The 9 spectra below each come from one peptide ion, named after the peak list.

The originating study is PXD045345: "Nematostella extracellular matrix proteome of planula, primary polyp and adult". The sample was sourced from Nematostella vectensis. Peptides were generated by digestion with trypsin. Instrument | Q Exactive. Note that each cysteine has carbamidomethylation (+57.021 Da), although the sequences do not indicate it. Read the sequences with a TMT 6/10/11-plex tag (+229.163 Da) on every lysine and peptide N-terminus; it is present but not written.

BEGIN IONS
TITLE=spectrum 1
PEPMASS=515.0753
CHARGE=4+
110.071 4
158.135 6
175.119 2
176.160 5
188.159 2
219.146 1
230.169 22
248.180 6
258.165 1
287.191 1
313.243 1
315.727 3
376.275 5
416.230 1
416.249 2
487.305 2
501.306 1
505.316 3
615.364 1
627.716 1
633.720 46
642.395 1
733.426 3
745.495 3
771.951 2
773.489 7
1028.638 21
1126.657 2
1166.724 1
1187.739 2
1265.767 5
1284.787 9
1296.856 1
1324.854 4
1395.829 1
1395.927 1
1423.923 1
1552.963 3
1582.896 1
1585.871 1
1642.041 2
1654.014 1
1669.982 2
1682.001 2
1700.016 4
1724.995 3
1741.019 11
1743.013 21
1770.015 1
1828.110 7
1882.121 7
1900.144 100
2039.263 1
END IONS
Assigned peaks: 376.275 = y1 +K; 505.316 = y2 +E; 733.426 = y4 +VE; 1187.739 = y6 +PK; 1284.787 = y7 +P; 1642.041 = y8 +K; 287.191 = b1 +G; 416.230 = b2 +E; 773.489 = b3 +K; 1324.854 = b6 +PPK; 1423.923 = b7 +V; 1552.963 = b8 +E; 1682.001 = b9 +E; 487.305 = y2-H2O; 745.495 = a3; 1296.856 = a6; 1395.927 = a7; 1654.014 = a9; 230.169 = cleaved tag
Peptide matches:
  GEKPPKVEEK - 0.90
Mass error: +0.8 ppm

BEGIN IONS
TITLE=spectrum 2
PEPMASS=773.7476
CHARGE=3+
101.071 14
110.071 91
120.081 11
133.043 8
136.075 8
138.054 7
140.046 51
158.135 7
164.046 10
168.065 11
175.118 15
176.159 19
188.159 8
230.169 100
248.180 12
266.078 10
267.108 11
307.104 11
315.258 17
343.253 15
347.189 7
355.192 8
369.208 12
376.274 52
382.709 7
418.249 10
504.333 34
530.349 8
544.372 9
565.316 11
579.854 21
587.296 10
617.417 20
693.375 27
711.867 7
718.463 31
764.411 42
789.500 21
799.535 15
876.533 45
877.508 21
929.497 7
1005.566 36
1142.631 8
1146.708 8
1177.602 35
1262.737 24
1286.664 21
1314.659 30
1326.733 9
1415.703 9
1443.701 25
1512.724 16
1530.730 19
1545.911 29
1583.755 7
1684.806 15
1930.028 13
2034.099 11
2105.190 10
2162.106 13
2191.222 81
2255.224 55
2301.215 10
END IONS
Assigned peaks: 376.274 = y1 +K; 504.333 = y2 +Q; 617.417 = y3 +L; 718.463 = y4 +T; 789.500 = y5 +A; 876.533 = y6 +S; 1142.631 = y8 +HE; 418.249 = b2 +ST; 565.316 = b3 +F; 693.375 = b4 +Q; 764.411 = b5 +A; 1177.602 = b9; 1314.659 = b10 +H; 1443.701 = b11 +E; 1530.730 = b12 +S; 1512.724 = b12-H2O; 1583.755 = b13-H2O; 1684.806 = b14-H2O; 1286.664 = a10; 1415.703 = a11; 267.108 = int HE; 101.071 = Q immonium; 110.071 = H immonium; 120.081 = F immonium; 230.169 = cleaved tag
Peptide matches:
  STFQALQGDHESATLQK - 0.99
Mass error: -2.7 ppm

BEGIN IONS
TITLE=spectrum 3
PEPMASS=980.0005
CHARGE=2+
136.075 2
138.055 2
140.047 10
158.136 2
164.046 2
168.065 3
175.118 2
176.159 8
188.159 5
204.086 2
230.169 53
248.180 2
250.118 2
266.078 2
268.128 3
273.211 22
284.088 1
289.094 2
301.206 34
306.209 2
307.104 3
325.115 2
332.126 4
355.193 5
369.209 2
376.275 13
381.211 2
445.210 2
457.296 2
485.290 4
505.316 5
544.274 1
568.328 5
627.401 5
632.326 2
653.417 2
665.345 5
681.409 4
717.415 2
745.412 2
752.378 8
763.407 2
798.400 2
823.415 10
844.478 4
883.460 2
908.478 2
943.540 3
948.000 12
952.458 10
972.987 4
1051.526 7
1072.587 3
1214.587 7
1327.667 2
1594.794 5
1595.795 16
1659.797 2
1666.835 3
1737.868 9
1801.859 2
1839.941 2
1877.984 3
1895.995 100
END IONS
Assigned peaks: 376.275 = y1 +K; 505.316 = y2 +E; 665.345 = y3 +C; 752.378 = y4 +S; 823.415 = y5 +A; 952.458 = y6 +E; 1051.526 = y7 +V; 1214.587 = y8 +Y; 1327.667 = y9 +I; 301.206 = b1 +A; 485.290 = b3 +PS; 632.326 = b4 +M(ox); 745.412 = b5 +I; 908.478 = b6 +Y; 1594.794 = y12-CH4SO; 568.328 = b4-CH4SO; 681.409 = b5-CH4SO; 844.478 = b6-CH4SO; 943.540 = b7-CH4SO; 1072.587 = b8-CH4SO; 273.211 = a1; 457.296 = a3; 717.415 = a5; 948.000 = precursor-CH4SO++; 332.126 = int PSM(ox); 445.210 = int PSM(ox)I; 136.075 = Y immonium; 230.169 = cleaved tag
Peptide matches:
  APSM(ox)IYVEASCEK - 0.99
Mass error: -1.5 ppm

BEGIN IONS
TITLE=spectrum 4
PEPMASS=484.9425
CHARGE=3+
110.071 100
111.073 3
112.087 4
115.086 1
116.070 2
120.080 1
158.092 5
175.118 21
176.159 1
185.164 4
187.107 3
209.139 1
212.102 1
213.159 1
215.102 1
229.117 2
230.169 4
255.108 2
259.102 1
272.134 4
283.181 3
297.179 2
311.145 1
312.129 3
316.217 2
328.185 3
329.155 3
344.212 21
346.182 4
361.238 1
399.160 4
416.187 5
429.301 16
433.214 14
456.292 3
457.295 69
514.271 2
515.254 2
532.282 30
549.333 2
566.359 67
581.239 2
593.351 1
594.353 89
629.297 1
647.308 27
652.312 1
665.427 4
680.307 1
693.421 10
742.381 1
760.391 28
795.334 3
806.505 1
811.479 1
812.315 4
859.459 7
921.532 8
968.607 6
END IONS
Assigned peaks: 175.118 = y1 +R; 346.182 = y3 +GN; 433.214 = y4 +S; 532.282 = y5 +V; 647.308 = y6 +D; 760.391 = y7 +L; 859.459 = y8 +V; 344.212 = b1 +N; 457.295 = b2 +L; 594.353 = b3 +H; 693.421 = b4 +V; 806.505 = b5 +L; 921.532 = b6 +D; 158.092 = y1-NH3; 272.134 = y2-NH3; 329.155 = y3-NH3; 416.187 = y4-NH3; 514.271 = y5-H2O; 515.254 = y5-NH3; 629.297 = y6-H2O; 742.381 = y7-H2O; 316.217 = a1; 429.301 = a2; 566.359 = a3; 665.427 = a4; 185.164 = int VL-CO; 187.107 = int VS; 213.159 = int VL; 215.102 = int DV; 229.117 = int LD; 259.102 = int SGN; 328.185 = int VLD; 110.071 = H immonium; 112.087 = R-NH3 immonium; 230.169 = cleaved tag; 111.073 = H immonium iso1
Peptide matches:
  NLHVLDVSGNR - 0.99
Mass error: +0.6 ppm

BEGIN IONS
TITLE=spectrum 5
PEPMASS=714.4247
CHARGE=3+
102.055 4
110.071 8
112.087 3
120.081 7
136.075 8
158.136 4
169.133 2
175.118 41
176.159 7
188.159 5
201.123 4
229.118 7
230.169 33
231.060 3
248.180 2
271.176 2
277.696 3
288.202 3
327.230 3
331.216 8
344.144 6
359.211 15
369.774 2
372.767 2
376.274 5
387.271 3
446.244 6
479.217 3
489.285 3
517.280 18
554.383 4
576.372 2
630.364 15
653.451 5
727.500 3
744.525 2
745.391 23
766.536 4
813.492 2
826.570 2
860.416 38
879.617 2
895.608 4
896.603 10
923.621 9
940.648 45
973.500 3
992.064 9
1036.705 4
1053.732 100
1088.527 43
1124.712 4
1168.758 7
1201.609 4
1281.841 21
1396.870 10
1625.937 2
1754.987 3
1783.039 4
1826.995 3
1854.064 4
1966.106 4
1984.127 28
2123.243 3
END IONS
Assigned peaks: 175.118 = y1 +R; 288.202 = y2 +L; 387.271 = y3 +V; 744.525 = y4 +K; 372.767 = y4++; 940.648 = y6 +PV; 1053.732 = y7 +L; 1168.758 = y8 +D; 1281.841 = y9 +L; 1396.870 = y10 +D; 1783.039 = y14; 359.211 = b1 +E; 446.244 = b2 +S; 517.280 = b3 +A; 630.364 = b4 +L; 745.391 = b5 +D; 860.416 = b6 +D; 973.500 = b7 +L; 1088.527 = b8 +D; 1201.609 = b9 +L; 1754.987 = b12 +PVK; 1854.064 = b13 +V; 271.176 = y2-NH3; 727.500 = y4-NH3; 826.570 = y5-NH3; 923.621 = y6-NH3; 1036.705 = y7-NH3; 576.372 = y8-NH3++; 331.216 = a1; 489.285 = a3; 201.123 = int LD-CO; 229.118 = int LD; 231.060 = int DD; 344.144 = int LDD; 554.383 = int PVK; 653.451 = int PVKV; 766.536 = int PVKVL; 102.055 = E immonium; 112.087 = R-NH3 immonium; 230.169 = cleaved tag
Peptide matches:
  ESALDDLDLPVKVLR - 0.99
Mass error: +0.6 ppm

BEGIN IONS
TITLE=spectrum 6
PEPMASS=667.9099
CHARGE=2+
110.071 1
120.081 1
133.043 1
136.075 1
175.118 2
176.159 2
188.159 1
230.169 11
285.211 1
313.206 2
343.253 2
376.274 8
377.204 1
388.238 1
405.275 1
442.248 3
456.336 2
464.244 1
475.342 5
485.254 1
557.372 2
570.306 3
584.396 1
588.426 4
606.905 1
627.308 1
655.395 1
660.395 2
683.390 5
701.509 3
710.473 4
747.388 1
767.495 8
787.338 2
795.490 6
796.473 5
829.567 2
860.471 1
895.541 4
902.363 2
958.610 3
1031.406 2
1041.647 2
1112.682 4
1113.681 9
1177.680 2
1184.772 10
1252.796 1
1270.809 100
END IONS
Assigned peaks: 376.274 = y1 +K; 475.342 = y2 +V; 588.426 = y3 +I; 701.509 = y4 +L; 829.567 = y5 +Q; 958.610 = y6 +E; 377.204 = b1 +M(ox); 747.388 = b4 +EQL; 860.471 = b5 +I; 442.248 = b2-CH4SO; 570.306 = b3-CH4SO; 683.390 = b4-CH4SO; 796.473 = b5-CH4SO; 895.541 = b6-CH4SO; 230.169 = cleaved tag
Peptide matches:
  M(ox)EQLIVK - 0.90
Mass error: +0.6 ppm

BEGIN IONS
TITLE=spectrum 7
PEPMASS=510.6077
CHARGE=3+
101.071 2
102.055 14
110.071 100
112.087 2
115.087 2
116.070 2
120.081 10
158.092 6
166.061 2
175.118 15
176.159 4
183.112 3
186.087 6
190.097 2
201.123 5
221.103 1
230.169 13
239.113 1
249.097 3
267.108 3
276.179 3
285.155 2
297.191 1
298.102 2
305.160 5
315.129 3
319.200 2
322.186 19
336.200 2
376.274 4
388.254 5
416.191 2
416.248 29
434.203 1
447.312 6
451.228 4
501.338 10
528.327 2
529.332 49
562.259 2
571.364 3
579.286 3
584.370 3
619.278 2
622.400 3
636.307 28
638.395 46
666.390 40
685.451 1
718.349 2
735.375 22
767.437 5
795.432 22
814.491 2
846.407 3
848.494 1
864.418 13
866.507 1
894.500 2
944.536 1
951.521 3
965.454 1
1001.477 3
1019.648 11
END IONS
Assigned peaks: 175.118 = y1 +R; 322.186 = y2 +F; 451.228 = y3 +E; 579.286 = y4 +Q; 636.307 = y5 +G; 735.375 = y6 +V; 864.418 = y7 +E; 1001.477 = y8 +H; 416.248 = b1 +W; 529.332 = b2 +I; 666.390 = b3 +H; 795.432 = b4 +E; 894.500 = b5 +V; 951.521 = b6 +G; 158.092 = y1-NH3; 305.160 = y2-NH3; 434.203 = y3-NH3; 562.259 = y4-NH3; 619.278 = y5-NH3; 718.349 = y6-NH3; 846.407 = y7-H2O; 388.254 = a1; 501.338 = a2; 638.395 = a3; 767.437 = a4; 866.507 = a5; 186.087 = int GQ; 239.113 = int HE-CO; 249.097 = int HE-H2O; 267.108 = int HE; 285.155 = int VGQ; 315.129 = int GQE; 101.071 = Q immonium; 102.055 = E immonium; 110.071 = H immonium; 112.087 = R-NH3 immonium; 120.081 = F immonium; 230.169 = cleaved tag
Peptide matches:
  WIHEVGQEFR - 0.99
Mass error: +1.5 ppm

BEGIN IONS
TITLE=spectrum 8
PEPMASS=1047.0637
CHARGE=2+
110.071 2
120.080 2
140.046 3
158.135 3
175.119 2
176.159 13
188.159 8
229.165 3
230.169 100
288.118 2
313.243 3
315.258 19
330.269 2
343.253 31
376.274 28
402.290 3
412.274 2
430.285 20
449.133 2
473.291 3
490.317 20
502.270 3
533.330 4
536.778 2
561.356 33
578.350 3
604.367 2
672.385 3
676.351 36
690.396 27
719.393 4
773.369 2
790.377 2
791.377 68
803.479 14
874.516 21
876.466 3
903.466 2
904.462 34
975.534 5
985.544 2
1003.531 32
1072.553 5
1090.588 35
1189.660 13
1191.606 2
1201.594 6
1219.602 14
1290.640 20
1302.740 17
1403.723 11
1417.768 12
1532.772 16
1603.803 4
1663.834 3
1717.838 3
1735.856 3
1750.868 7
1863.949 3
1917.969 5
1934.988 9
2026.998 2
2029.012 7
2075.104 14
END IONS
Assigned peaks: 376.274 = y1 +K; 490.317 = y2 +N; 561.356 = y3 +A; 690.396 = y4 +E; 803.479 = y5 +I; 874.516 = y6 +A; 1090.588 = y8 +SE; 1189.660 = y9 +V; 1302.740 = y10 +L; 1417.768 = y11 +D; 1663.834 = y13 +MD; 1750.868 = y14 +S; 343.253 = b1 +L; 430.285 = b2 +S; 676.351 = b4 +MD; 791.377 = b5 +D; 904.462 = b6 +L; 1003.531 = b7 +V; 1219.602 = b9 +SE; 1290.640 = b10 +A; 1403.723 = b11 +I; 1532.772 = b12 +E; 1603.803 = b13 +A; 1717.838 = b14 +N; 473.291 = y2-NH3; 672.385 = y4-H2O; 985.544 = y7-H2O; 412.274 = b2-H2O; 773.369 = b5-H2O; 1072.553 = b8-H2O; 1201.594 = b9-H2O; 315.258 = a1; 402.290 = a2; 533.330 = a3; 876.466 = a6; 975.534 = a7; 1191.606 = a9; 288.118 = int SEA; 449.133 = int SMDD; 230.169 = cleaved tag
Peptide matches:
  LSMDDLVSEAIEANK - 0.99
Mass error: +0.0 ppm

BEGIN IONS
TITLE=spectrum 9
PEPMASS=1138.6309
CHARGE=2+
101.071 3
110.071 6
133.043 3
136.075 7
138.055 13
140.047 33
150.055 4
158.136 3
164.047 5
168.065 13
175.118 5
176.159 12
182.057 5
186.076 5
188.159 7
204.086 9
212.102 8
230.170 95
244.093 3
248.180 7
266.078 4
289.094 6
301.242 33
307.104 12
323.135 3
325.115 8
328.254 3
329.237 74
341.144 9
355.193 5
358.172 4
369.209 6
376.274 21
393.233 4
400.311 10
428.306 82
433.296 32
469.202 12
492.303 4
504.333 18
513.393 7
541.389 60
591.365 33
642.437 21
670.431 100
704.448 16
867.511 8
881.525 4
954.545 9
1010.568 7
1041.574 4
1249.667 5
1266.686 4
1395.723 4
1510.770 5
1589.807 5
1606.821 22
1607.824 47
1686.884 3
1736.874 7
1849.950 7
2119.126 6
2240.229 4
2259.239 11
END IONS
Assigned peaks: 376.274 = y1 +K; 433.296 = y2 +G; 504.333 = y3 +A; 591.365 = y4 +S; 704.448 = y5 +L; 867.511 = y6 +Y; 954.545 = y7 +S; 1041.574 = y8 +S; 1266.686 = y10 +QP; 1395.723 = y11 +E; 1606.821 = y13 +PN; 329.237 = b1 +V; 428.306 = b2 +V; 541.389 = b3 +L; 670.431 = b4 +E; 881.525 = b6 +PN; 1010.568 = b7 +E; 1249.667 = y10-NH3; 1589.807 = y13-NH3; 301.242 = a1; 400.311 = a2; 513.393 = a3; 642.437 = a4; 212.102 = int PN; 244.093 = int NE; 323.135 = int EPN-H2O; 341.144 = int EPN; 469.202 = int PNEQ; 101.071 = Q immonium; 136.075 = Y immonium; 230.170 = cleaved tag
Peptide matches:
  VVLEPNEQPSSYLSAGK - 0.99
Mass error: +0.3 ppm